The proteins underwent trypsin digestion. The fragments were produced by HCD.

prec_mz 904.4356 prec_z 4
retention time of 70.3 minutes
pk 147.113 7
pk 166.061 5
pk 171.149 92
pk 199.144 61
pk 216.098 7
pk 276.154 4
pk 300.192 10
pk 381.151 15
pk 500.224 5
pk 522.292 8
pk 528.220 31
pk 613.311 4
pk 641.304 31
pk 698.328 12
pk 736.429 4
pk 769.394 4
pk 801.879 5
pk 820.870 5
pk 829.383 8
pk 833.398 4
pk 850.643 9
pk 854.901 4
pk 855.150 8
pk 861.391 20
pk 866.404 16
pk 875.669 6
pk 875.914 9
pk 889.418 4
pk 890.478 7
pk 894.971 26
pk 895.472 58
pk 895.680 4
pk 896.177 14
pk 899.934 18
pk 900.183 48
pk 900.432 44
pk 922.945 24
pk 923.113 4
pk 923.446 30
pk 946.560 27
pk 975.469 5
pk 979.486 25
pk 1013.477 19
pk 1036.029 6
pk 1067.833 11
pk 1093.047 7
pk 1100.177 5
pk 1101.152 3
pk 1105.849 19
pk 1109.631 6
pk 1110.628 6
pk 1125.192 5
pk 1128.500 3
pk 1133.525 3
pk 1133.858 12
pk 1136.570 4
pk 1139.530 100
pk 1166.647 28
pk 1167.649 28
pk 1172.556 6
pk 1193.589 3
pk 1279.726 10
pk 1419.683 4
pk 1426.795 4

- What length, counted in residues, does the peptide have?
  The peptide has 31 residues.

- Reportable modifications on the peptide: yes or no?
  No, nothing to report.

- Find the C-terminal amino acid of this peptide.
  K (lysine).

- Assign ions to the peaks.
  147.113	y1
171.149	a2
199.144	b2
216.098	internal TN
300.192	b3
381.151	internal HDQ
801.879	y13^2
820.870	b15-17^2
829.383	b15^2
854.901	y29^4
855.150	y29^4 isotope
866.404	y14^2
899.934	precursor-18^4
900.183	precursor-17^4
900.432	precursor-17^4 isotope
922.945	y15^2
923.446	y15^2 isotope
975.469	y25^3
979.486	y16^2
1013.477	y26^3
1036.029	y17^2
1067.833	y27^3
1093.047	y18^2
1105.849	y28^3
1136.570	y19^2
1139.530	y29^3
1172.556	y30^3
1193.589	y20^2

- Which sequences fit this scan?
  VVTNYNSAHDQNSNLLIEYFRNEFGEIQGDK
Confidence: 99%